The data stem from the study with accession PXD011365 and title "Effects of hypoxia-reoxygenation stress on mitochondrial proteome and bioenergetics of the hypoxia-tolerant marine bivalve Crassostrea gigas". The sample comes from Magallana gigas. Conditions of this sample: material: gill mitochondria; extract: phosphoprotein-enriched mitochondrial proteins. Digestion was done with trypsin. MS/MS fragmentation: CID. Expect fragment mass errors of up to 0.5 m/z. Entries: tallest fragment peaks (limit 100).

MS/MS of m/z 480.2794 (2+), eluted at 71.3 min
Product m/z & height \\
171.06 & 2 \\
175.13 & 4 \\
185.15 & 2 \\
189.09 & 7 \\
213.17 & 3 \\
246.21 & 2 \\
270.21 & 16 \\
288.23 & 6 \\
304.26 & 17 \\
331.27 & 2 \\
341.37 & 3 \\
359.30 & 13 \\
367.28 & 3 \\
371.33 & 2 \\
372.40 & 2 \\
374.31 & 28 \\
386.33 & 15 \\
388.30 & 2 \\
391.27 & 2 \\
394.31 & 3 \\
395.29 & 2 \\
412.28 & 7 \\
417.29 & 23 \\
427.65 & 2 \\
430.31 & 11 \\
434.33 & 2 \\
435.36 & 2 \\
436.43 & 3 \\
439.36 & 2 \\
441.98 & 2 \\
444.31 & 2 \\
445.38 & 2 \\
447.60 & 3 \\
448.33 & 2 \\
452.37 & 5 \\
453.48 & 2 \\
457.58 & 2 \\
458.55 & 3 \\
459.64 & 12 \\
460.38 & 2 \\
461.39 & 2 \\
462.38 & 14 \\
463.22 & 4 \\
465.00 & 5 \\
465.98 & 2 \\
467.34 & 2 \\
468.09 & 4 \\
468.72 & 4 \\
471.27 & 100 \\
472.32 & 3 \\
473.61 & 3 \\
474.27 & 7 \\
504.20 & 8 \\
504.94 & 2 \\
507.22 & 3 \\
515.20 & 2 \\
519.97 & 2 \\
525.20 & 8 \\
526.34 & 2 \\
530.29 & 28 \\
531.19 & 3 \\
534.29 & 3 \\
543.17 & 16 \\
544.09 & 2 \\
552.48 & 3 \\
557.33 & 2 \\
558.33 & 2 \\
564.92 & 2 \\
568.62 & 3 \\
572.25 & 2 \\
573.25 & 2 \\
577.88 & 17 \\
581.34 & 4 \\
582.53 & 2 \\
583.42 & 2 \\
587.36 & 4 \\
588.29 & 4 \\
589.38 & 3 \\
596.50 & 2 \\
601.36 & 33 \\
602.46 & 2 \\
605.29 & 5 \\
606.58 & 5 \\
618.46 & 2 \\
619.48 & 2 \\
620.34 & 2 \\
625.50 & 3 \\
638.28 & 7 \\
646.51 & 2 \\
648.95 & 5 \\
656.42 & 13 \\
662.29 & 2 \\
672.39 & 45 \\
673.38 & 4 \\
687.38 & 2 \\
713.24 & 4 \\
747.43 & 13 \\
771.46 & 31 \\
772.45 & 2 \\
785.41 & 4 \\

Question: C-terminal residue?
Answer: That is arginine (R).

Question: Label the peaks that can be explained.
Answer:
- 175.13: y1
- 304.26: y2
- 417.29: y3
- 530.29: y4
- 601.36: y5
- 672.39: y6
- 771.46: y7
- 386.33: y7(2+)
- 189.09: b2
- 288.23: b3
- 359.30: b4
- 430.31: b5
- 656.42: b7
- 785.41: b8
- 270.21: b3-18
- 412.28: b5-18
- 471.27: precursor-18(2+)
- 531.19: y4 13C
- 602.46: y5 13C
- 673.38: y6 13C
- 772.45: y7 13C

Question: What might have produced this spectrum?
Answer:
  STVAALLER: 99%

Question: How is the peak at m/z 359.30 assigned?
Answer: That peak, m/z 359.30, is b4: the first 4 residues (STVA), charge 1+.

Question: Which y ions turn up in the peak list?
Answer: y1, y2, y3, y4, y5, y6 and y7.

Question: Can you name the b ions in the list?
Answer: b2, b3, b4, b5, b7 and b8.

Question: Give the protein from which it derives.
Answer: Mitochondrial potassium channel ATP-binding subunit (CGI_10015190, K1PYF9), residues 488 to 496 (shared; other genes: 2).